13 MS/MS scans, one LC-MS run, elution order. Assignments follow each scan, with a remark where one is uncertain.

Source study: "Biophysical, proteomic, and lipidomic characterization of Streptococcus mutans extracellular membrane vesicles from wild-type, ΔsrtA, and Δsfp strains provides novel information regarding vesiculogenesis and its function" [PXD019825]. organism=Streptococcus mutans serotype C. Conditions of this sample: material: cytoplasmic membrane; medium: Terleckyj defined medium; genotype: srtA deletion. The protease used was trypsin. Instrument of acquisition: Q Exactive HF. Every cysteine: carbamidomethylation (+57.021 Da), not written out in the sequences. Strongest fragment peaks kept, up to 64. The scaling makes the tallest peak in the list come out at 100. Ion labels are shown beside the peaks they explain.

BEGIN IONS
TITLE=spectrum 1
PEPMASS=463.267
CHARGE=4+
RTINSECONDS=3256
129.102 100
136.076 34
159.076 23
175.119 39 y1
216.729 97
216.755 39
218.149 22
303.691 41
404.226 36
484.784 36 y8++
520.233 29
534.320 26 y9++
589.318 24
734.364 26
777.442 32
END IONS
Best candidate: VPTKEEVVANIERPLR (uncertain, 60%)

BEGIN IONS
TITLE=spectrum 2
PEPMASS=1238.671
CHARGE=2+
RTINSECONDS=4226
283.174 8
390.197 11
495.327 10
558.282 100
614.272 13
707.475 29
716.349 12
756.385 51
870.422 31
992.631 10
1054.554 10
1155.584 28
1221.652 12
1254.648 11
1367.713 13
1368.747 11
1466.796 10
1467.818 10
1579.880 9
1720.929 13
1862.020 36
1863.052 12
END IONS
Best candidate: not identified

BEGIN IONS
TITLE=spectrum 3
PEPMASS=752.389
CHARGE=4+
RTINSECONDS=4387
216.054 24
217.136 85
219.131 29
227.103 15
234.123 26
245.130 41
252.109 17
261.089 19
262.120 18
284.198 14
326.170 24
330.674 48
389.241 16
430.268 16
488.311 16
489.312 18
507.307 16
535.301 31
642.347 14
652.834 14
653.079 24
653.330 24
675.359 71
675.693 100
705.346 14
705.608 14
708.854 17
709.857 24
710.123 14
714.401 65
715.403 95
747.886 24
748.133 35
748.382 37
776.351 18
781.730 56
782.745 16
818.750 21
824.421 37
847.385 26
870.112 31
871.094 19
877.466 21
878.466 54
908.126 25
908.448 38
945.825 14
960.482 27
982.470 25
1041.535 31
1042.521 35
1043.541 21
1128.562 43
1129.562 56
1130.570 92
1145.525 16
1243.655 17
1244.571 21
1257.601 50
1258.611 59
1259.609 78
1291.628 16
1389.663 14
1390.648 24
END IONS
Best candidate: not identified

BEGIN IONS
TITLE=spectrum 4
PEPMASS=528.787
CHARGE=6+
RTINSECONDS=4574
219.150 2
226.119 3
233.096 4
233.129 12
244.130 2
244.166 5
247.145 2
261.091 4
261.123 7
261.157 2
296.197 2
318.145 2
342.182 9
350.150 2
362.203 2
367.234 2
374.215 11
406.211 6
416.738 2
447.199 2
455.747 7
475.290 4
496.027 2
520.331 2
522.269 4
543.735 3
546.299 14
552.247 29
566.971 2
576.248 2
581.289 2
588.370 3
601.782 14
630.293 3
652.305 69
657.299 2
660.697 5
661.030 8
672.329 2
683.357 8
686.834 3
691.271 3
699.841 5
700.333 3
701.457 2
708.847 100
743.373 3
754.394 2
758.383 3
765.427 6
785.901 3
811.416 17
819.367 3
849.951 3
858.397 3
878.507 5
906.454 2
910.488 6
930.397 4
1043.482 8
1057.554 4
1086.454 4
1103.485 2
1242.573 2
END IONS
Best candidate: no reliable match

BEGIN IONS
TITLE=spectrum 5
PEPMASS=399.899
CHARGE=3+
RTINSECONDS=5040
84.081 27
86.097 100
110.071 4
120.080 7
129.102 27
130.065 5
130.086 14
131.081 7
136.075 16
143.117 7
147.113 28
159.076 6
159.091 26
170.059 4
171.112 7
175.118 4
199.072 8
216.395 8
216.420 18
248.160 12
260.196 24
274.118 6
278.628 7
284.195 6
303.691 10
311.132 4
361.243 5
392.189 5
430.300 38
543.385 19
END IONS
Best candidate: no reliable match

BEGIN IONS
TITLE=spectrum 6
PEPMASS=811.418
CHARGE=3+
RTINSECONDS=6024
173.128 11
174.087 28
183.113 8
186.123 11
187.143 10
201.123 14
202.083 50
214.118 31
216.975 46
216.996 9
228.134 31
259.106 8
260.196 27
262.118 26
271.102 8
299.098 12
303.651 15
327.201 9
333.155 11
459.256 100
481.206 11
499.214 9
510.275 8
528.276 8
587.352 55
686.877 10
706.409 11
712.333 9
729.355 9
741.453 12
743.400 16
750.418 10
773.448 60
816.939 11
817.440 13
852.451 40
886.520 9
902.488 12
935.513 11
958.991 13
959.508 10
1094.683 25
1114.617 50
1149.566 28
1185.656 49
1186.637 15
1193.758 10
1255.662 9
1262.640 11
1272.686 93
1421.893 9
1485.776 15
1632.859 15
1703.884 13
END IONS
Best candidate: not identified

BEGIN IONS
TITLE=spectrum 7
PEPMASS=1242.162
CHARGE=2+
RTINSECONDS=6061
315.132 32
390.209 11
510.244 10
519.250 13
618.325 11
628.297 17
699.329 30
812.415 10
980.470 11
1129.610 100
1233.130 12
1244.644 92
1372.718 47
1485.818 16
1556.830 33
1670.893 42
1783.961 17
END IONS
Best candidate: not identified

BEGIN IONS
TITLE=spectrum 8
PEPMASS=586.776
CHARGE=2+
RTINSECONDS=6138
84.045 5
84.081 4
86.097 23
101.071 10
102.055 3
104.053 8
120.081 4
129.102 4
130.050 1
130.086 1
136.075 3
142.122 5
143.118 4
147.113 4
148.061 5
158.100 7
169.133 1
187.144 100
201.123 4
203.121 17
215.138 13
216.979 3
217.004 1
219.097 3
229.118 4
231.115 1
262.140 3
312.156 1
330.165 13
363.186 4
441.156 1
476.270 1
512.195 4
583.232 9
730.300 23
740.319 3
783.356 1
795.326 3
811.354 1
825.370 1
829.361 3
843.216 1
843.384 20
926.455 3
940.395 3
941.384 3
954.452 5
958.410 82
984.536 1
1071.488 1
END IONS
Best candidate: no confident match

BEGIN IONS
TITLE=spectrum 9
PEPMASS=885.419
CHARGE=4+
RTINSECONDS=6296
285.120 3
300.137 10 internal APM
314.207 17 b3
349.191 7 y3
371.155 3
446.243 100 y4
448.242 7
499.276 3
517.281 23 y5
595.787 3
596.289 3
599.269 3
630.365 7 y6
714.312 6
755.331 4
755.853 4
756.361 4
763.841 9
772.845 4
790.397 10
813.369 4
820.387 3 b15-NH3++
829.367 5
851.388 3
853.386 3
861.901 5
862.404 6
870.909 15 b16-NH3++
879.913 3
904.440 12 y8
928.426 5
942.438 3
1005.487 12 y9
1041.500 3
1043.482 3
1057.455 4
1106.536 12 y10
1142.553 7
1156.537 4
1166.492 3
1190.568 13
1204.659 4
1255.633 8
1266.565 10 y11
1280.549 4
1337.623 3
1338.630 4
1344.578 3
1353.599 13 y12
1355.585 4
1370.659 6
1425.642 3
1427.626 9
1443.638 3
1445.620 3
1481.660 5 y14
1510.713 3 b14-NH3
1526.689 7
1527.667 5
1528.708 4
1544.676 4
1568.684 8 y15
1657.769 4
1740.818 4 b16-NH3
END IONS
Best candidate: TIVFNTNHDVLDGTETVISGASCTTNCLAPMAK selected as M+1 (probable, 90%)
Molecular formula: C148H241N41O53S3; Intensity explained: 54%

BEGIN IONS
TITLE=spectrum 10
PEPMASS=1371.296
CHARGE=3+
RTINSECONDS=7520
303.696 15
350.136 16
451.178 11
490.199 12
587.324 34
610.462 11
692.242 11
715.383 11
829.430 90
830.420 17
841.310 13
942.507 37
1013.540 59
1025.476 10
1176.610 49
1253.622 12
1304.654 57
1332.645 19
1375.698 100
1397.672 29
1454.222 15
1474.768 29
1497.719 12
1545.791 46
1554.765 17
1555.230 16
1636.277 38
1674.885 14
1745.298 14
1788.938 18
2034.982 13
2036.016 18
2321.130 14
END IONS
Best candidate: not identified

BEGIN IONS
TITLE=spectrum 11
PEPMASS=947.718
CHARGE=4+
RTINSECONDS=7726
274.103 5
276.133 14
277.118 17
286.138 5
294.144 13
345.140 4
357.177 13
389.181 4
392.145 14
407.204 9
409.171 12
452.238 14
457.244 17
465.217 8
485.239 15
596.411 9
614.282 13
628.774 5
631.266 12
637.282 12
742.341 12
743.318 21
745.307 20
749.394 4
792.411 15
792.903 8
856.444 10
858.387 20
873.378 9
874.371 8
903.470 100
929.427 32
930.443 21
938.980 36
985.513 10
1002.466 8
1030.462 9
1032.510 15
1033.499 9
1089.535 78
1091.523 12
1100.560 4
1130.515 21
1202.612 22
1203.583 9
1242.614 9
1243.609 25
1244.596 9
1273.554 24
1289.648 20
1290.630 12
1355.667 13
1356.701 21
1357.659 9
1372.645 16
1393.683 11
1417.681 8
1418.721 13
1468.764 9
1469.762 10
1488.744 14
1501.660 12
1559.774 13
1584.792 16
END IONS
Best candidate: unidentified
Several fragments fit a peptide of similar m/z: HCYGINLATGDAVEVGEAVGTIAAQSIGEPGTQLTMR [z=4] - b5 = 631.266 | b6 = 745.307 | y6 = 749.394 | b7 = 858.387 | y8 = 903.470 | b8 = 929.427 | y9 = 1032.510 | y10 = 1089.535 | y11 = 1202.612 | y12 = 1289.648 | y14 = 1488.744 | y15 = 1559.774

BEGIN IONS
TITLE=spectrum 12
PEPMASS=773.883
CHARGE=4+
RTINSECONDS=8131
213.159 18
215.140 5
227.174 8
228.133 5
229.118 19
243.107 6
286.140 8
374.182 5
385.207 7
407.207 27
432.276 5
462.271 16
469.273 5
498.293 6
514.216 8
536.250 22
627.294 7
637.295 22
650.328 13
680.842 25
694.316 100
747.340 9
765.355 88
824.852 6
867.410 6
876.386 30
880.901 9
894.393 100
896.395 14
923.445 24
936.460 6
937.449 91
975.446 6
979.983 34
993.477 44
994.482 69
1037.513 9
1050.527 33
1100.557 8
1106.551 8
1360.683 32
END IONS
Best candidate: unassigned

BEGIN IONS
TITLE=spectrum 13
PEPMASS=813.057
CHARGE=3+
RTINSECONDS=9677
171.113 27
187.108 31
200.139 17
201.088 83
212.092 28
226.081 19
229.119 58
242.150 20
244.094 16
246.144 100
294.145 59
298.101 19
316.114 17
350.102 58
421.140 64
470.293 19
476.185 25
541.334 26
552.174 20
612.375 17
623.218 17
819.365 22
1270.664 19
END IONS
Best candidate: no peptide assigned